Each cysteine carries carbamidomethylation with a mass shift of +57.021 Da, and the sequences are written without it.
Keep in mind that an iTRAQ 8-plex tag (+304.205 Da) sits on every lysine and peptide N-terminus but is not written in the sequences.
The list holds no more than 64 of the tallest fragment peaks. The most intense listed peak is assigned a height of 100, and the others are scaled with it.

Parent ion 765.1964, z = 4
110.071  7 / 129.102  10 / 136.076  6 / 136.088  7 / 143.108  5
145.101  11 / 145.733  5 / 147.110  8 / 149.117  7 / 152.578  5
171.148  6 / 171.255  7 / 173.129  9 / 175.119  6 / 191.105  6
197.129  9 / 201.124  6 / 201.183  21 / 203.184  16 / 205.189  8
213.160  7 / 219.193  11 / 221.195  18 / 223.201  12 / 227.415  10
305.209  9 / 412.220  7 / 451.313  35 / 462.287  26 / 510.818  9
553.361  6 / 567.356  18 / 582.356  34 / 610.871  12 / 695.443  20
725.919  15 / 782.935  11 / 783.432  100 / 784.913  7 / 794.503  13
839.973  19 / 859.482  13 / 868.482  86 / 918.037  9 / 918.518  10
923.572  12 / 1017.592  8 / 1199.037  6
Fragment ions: {"internal IS-CO": 173.129, "internal IS": 201.124, "internal VL": 213.160, "intact tag": 305.209, "y1": 451.313, "b3(2+)": 462.287, "b4(2+)": 510.818, "b5(2+)": 567.356, "y2": 582.356, "b6(2+)": 610.871, "y3": 695.443, "b8(2+)": 725.919, "b9(2+)": 783.432, "y4": 794.503, "b10(2+)": 839.973, "b11-H2O(2+)": 859.482, "b11(2+)": 868.482, "b3": 923.572}
Rank 1: KGEPISTEDLGVSGALTVLMK
P(correct): 99%
Modifications: only the fixed ones; Molecular formula: C114[13C]21H233N32[15N]3O41S; Calculated mass: 3056.7560 Da; Error: +0.2 ppm; Share of listed intensity explained: 62%; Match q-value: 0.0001; Measured neutral mass: 3056.756 Da

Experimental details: The sample was sourced from Capra hircus. Digestion of the proteins employed trypsin. The peptides were measured on Q Exactive HF.